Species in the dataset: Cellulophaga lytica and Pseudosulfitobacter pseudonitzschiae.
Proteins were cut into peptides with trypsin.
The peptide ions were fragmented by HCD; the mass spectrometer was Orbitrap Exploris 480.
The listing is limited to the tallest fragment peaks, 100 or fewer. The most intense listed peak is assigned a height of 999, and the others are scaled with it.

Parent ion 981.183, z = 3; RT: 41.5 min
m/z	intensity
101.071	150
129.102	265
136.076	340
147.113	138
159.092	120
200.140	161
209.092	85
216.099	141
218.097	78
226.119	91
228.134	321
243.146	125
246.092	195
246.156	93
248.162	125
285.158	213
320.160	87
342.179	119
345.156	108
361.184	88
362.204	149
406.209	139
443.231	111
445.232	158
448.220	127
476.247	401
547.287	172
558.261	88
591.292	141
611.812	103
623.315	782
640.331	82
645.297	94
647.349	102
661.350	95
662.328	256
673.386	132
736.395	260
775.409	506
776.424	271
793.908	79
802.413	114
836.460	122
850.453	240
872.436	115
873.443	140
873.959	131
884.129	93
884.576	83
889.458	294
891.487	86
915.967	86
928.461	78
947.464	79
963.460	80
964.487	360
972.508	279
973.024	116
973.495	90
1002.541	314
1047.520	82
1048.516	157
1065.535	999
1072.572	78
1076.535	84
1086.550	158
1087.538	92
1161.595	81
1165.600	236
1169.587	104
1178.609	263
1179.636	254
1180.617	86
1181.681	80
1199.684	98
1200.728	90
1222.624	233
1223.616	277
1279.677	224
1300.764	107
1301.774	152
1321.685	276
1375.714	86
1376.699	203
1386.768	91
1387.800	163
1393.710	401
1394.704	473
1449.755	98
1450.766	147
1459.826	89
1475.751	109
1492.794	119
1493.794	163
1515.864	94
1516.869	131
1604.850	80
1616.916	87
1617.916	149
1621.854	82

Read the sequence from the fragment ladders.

Charge 3+ and m/z 981.183 put the neutral mass of the precursor at 2940.527 Da.

The y series is read from the C-terminus and starts from water plus a proton (19.018):
y1 147.113: +128.095 = K
y2 248.162: +101.049 = T
y3 362.204: +114.042 = N
y4 476.247: +114.043 = N
y5 623.315: +147.068 = F
y6 736.395: +113.080 = L/I
y7 850.453: +114.058 = N
y8 964.487: +114.034 = N
y9 1065.535: +101.048 = T
y10 1178.609: +113.074 = L/I
y12 1393.710: +215.101 = perhaps N + T, or Q + S (order unknown)
y13 1492.794: +99.084 = V
The gap from the last y ion to the whole peptide (MH+) is 1448.74, which corresponds to a gap (residues unknown)

With a proton (1.007) as the starting point, the b ladder from the N-terminus reads:
b2 243.146: +242.139 = perhaps E + L/I, or K + N (order unknown)
b3 406.209: +163.063 = Y
b5 591.292: +185.083 = perhaps A + N, or G + Q (order unknown)
b6 662.328: +71.036 = A
b7 775.409: +113.081 = L/I
b8 889.458: +114.049 = N
b9 1002.541: +113.083 = L/I
b10 1165.600: +163.059 = Y
b11 1222.624: +57.024 = G
b12 1321.685: +99.061 = V
b13 1449.755: +128.070 = Q

That gives [gap 242.139]Y[gap 185.083]ALNLYGVQV[gap 215.101]LTNNLFNNTK; these steps do not settle the rest. Leu and Ile weigh the same, so both are written L.

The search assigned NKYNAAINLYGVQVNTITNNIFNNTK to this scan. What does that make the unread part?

NK weighs 242.138, for the gap of 242.139.
NA weighs 185.080, for the gap of 185.083.
NT weighs 215.091, for the gap of 215.101.
Its calculated mass is 2940.509 Da, and the precursor gives 2940.527.

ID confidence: 0.99
Ions assigned: imm. Q 101.07, y1-H2O 129.10, imm. Y 136.08, y1 147.11, IN-CO internal 200.14, NT internal 216.10, b2-NH3 226.12, IN internal 228.13, b2 243.15, y2 248.16, GVQ internal 285.16, YGV internal 320.16, QVN internal 342.18, y3 362.20, b3 406.21, b8++ 445.23, NLYG internal 448.22, y4 476.25, b5 591.29, b11++ 611.81, y5 623.32, y11++ 640.33, b6-NH3 645.30, b12++ 661.35, b6 662.33, y6 736.40, b7 775.41, y14-NH3++ 802.41, y7 850.45, b8-NH3 872.44, b16-H2O++ 873.44, b16-NH3++ 873.96, b8 889.46, y8-NH3 947.46, y8 964.49, b9 1002.54, y9-H2O 1047.52, y9-NH3 1048.52, y9 1065.54, y10-NH3 1161.60, b10 1165.60, y10 1178.61, b11 1222.62, y11 1279.68, b12 1321.69, y12-H2O 1375.71, y12-NH3 1376.70, y12 1393.71, y12 13C 1394.70, b13 1449.76, b13 13C 1450.77, y13-NH3 1475.75, y13 1492.79, y13 13C 1493.79